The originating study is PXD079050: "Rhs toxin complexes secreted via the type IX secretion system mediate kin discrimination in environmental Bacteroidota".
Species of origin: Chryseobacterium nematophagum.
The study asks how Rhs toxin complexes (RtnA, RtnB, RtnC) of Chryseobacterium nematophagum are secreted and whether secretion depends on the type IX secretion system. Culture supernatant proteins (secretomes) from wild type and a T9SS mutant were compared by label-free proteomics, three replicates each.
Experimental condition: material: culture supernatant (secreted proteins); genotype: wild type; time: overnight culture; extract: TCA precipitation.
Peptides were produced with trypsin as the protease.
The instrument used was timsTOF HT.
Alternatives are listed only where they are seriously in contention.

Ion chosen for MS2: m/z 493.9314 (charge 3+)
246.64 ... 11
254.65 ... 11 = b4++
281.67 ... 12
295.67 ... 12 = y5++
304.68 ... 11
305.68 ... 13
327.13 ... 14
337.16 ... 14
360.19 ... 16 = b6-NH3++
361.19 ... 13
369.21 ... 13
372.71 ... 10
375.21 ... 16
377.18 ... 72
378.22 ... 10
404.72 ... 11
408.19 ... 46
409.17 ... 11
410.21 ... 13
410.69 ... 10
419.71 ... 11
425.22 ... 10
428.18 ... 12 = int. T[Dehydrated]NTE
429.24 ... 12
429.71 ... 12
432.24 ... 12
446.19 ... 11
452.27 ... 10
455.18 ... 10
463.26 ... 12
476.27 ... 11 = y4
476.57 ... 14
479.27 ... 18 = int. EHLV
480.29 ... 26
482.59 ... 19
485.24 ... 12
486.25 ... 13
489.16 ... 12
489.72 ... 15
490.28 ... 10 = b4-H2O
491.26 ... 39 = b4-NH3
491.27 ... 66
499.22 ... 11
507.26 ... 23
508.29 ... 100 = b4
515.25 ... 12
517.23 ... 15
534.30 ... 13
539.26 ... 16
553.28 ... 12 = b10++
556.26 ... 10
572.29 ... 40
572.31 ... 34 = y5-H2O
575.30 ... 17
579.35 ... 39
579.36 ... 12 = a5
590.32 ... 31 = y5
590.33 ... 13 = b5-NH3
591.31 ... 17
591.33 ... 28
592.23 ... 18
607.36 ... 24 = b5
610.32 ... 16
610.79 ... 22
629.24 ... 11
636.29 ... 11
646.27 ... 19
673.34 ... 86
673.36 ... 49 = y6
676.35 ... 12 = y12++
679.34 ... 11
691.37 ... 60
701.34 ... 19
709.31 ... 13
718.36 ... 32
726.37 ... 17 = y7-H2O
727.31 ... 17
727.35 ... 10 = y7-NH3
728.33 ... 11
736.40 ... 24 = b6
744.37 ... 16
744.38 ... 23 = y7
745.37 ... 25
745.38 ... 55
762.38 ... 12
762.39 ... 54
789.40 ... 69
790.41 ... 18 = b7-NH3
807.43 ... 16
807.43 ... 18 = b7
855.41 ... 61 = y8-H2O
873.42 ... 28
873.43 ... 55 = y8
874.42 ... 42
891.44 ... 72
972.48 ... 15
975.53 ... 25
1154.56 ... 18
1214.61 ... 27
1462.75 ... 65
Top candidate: KEHLVEAT[Dehydrated]NTEVK 85%
Calculated mass: 1478.7729 Da; Precursor mass error: -0.4 ppm; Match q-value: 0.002; Neutral mass: 1478.772 Da; Order not fixed by the main ion series: E2-L4, E11-K13